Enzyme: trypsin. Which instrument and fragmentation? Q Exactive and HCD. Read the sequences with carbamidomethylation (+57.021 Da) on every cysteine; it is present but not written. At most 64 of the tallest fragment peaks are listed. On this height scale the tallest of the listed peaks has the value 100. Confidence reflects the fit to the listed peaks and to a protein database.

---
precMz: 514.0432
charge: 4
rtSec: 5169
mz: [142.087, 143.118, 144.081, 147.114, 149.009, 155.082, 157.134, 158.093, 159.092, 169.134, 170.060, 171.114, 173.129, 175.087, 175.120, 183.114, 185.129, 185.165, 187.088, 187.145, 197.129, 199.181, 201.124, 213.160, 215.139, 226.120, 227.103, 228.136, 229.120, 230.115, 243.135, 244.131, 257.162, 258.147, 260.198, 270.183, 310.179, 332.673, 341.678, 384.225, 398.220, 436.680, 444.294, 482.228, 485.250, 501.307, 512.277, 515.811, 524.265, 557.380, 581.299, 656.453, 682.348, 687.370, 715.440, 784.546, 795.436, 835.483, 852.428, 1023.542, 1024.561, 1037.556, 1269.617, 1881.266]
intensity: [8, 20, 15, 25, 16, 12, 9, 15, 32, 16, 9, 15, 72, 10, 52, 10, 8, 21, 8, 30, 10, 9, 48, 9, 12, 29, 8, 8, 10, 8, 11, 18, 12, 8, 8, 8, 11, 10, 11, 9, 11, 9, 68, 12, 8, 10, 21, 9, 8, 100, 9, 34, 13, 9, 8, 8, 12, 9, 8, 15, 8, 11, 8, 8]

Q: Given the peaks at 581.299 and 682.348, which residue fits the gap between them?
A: Difference 101.049, in line with threonine (T) (residue mass 101.048).

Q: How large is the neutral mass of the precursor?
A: Computed: 2052.144 Da. Method: (m/z − 1.00728) × 4.

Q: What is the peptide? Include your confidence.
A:
- GMHRVTILDMDKVLGLVR [0.99]

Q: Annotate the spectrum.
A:
y1	175.120
y4	444.294
y5	557.380
y6	656.453
y7	784.546
y9²⁺	515.811
b4	482.228
b5	581.299
b6	682.348
b6²⁺	341.678
b7	795.436
b7²⁺	398.220
b9	1023.542
b9²⁺	512.277
b11	1269.617
y1-NH3	158.093
y2-NH3	257.162
b6-H2O²⁺	332.673
internal VLG	270.183

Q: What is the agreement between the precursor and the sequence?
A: We calculate m/z 514.0407, so the error is +4.9 ppm.

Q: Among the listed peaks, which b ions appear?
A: b4, b5, b6, b7, b9 and b11.

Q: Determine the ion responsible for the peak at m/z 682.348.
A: Peak m/z 682.348 -> b6: the first 6 residues (GMHRVT), charge 1+.

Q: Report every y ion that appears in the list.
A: y1, y4, y5, y6, y7 and y9.